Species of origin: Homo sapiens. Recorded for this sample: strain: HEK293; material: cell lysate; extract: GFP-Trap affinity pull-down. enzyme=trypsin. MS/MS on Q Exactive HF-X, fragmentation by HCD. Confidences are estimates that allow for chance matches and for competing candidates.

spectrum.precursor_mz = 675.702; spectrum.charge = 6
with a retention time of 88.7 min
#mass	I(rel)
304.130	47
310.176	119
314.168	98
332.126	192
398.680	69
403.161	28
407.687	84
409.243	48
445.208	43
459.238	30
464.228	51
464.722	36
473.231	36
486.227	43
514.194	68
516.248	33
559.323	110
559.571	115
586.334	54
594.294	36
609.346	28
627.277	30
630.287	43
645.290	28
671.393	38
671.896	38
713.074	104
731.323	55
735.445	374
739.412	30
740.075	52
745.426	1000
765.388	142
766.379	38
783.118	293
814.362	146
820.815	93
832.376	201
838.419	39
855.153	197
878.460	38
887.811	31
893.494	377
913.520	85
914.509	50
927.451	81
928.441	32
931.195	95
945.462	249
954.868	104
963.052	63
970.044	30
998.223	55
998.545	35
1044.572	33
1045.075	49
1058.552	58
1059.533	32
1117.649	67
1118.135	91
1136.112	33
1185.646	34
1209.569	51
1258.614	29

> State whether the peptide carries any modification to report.
Nope.

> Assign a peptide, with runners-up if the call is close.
{"KDGNASGTTLLEALDCILPPTRPTDKPLRLPLQDVYK": "99%"}

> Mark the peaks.
745.426 → y19+++
893.494 → y23+++
735.445 → y12++
783.118 → y20+++
945.462 → b10
832.376 → b9
855.153 → y22+++
332.126 → int LDC
814.362 → b9-H2O
310.176 → y2
954.868 → y25+++
713.074 → y18+++
314.168 → int LEA
931.195 → y24+++
820.815 → y21+++
407.687 → b9-H2O++
927.451 → b10-H2O
1117.649 → y19++
1058.552 → b11
731.323 → b8
464.228 → b10-H2O++
409.243 → y3
630.287 → b7
445.208 → int LDCI
486.227 → b5
671.896 → y11++ isotope
671.393 → y11++
464.722 → b10-NH3++
594.294 → b12++
473.231 → b10++
928.441 → b10-NH3
970.044 → y16++
1258.614 → b13
403.161 → int ALDC